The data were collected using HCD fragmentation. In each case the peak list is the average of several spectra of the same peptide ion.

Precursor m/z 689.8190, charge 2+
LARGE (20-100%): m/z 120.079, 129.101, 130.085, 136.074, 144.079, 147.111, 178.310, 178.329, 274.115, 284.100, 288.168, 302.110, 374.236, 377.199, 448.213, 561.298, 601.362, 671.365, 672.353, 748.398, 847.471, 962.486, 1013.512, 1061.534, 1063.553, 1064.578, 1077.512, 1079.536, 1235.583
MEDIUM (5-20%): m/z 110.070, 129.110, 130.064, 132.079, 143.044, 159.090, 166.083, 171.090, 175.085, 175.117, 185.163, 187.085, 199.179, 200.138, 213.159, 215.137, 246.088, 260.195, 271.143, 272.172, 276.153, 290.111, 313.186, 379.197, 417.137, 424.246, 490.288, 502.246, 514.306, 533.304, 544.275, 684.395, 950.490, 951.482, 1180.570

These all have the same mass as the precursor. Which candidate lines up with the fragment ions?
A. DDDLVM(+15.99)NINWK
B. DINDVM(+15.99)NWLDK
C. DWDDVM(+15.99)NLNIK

Best fit: C

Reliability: almost certain, 99%
Fragment annotation:
| m/z | ion |
|---|---|
| 147.111 | y1 |
| 260.195 | y2 |
| 374.236 | y3 |
| 601.362 | y5 |
| 748.398 | y6 |
| 847.471 | y7 |
| 962.486 | y8 |
| 1077.512 | y9 |
| 302.110 | b2 |
| 417.137 | b3 |
| 129.101 | y1-H2O |
| 130.085 | y1-NH3 |
| 684.395 | y6-CH4SO |
| 1013.512 | y9-CH4SO |
| 284.100 | b2-H2O |
| 274.115 | a2 |
| 159.090 | immonium W |